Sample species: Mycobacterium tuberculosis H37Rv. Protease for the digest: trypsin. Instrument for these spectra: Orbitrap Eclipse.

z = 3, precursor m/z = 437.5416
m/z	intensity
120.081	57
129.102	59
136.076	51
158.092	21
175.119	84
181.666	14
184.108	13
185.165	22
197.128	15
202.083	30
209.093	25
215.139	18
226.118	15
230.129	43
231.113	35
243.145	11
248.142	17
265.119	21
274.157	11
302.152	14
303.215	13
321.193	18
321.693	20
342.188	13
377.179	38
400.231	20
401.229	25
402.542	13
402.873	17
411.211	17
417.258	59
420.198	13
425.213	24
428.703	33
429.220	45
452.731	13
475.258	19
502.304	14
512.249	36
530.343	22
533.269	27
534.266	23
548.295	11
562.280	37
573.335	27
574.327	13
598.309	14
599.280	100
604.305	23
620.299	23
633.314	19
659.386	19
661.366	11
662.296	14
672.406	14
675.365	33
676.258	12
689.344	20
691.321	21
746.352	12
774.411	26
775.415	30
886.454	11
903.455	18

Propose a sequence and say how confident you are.
RGQSFDSGVSDR (99%)

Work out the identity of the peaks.
y1 175.119; y3 377.179; y5 533.269; y6 620.299; b3 342.188; b4 429.220; b6 691.321; y1-NH3 158.092; b4-H2O 411.211; imm. F 120.081
Likely co-fragmented peptide: NKYEDEINKR (3+, m/z 436.89): b2 243.145; y2 303.215; y3 417.258; y4 530.343; y5 659.386; y6 774.411; y7 903.455